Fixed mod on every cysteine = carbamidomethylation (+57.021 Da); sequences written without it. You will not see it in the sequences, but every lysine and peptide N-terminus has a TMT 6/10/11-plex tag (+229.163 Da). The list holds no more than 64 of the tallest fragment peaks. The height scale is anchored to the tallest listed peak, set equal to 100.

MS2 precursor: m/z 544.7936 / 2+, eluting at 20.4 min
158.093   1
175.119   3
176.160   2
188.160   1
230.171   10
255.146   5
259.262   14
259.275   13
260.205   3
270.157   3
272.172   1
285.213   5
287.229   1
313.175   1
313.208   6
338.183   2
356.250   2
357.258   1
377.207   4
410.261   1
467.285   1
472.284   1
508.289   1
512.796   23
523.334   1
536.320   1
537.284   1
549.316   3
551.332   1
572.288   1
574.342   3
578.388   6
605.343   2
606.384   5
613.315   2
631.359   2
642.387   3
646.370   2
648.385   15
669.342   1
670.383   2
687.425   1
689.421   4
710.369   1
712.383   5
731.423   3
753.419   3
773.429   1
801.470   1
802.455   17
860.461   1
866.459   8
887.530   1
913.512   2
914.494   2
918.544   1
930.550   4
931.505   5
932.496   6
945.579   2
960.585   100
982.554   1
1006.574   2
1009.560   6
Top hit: M[Oxidation]PPVM[Oxidation]PR, high
Modified residues: oxidation on M1 and oxidation on M5
Formula: C44[13C]4H82N11[15N]O12S2
Precursor error: +0.5 ppm
Bond coverage: 4 of 6
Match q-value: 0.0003
From protein: Putative cysteine ligase BshC (bshC, P55342)
Organism: Bacillus subtilis
Measured neutral mass: 1087.573 Da
Residues the ladder does not order: P2-V4
What each peak is: 175.119: y1+ +R; 272.172: y2+ +P; 712.383: y6+; 377.207: b1+ +M[Oxidation]; 670.383: b4+ +PPV; 158.093: y1-NH3+; 255.146: y2-NH3+; 551.332: y5-CH4SO+; 648.385: y6-CH4SO+; 410.261: b2-CH4SO+; 606.384: b4-CH4SO+; 753.419: b5-CH4SO+; 642.387: a4+; 512.796: parent-CH4SO++; 230.171: tag ion
Apparently also in the isolation window: SGVTINNR (2+, m/z 545.31): 574.342: b4+; 687.425: b5+; 773.429: y7+; 801.470: b6+

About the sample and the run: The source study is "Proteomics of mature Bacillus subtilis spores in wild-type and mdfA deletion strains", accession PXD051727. Sample: Bacillus subtilis PY79. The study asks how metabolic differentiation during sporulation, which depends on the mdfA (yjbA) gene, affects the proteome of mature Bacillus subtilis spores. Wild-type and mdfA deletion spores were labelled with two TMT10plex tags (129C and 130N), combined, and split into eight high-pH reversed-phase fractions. Sample details: strain: PY79; material: mature spores; extract: high pH reversed-phase peptide fraction; fraction: 4. The protein sample was treated with trypsin for digestion. Tandem mass spectra were obtained on Orbitrap Fusion.